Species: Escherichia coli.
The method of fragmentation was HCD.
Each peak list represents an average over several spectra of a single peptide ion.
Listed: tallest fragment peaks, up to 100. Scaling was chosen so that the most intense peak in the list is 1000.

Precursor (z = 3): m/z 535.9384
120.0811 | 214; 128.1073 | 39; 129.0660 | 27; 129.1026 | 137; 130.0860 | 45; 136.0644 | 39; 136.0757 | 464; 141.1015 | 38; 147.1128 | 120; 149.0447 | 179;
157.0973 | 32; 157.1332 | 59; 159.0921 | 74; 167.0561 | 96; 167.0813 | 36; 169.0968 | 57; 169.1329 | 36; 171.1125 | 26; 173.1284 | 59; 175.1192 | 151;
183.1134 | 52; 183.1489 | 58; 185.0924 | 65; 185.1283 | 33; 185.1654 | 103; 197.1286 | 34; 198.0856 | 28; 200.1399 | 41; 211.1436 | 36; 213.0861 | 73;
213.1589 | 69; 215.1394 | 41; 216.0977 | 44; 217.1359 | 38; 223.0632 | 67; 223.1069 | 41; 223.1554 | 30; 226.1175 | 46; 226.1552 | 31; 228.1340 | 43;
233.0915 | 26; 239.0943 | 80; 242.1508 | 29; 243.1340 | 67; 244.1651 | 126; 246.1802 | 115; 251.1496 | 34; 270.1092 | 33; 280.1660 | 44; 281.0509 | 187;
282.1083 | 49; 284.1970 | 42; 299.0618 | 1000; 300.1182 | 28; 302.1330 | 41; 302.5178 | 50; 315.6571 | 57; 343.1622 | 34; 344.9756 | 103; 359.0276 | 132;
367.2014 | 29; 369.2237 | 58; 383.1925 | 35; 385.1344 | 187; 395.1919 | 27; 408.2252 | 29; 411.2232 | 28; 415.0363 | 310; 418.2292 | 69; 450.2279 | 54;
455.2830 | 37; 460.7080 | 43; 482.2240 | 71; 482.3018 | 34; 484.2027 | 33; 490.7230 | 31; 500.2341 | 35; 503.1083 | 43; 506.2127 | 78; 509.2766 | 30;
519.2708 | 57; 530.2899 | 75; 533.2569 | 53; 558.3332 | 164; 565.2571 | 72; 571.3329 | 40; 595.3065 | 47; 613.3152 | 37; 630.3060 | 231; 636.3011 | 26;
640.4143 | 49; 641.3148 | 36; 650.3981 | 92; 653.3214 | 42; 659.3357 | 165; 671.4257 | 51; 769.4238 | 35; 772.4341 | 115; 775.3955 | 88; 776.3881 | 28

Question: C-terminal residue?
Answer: K, lysine.

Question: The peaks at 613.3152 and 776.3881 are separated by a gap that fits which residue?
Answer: Gap 163.0729: tyrosine (Y), residue mass 163.0633.

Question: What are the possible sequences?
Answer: DPSLSLYSIPDGDVK
Assignment confidence: 0.99

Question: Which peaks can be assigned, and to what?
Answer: 136.0757: Imm-Y, 630.3060: y6, 385.1344: internal PDGD, 129.1026: y1-H2O, 147.1128: y1, 246.1802: y2, 213.0861: b2, 482.2240: b5-H2O, 418.2292: y4, 185.0924: a2, 315.6571: y6²⁺, 533.2569: y5, 282.1083: b3-H2O, 595.3065: b6-H2O, 130.0860: y1-NH3, 613.3152: b6, 383.1925: internal IPDG, 500.2341: b5, 270.1092: internal PDG, 484.2027: internal PDGDV, 300.1182: b3, 776.3881: b7, 395.1919: b4-H2O

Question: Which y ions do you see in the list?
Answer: y1, y2, y4, y5 and y6.

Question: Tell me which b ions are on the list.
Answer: b2, b3, b5, b6 and b7.

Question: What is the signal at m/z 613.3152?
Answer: Ion b6 is the peak at m/z 613.3152: the first 6 residues (DPSLSL), charge 1+.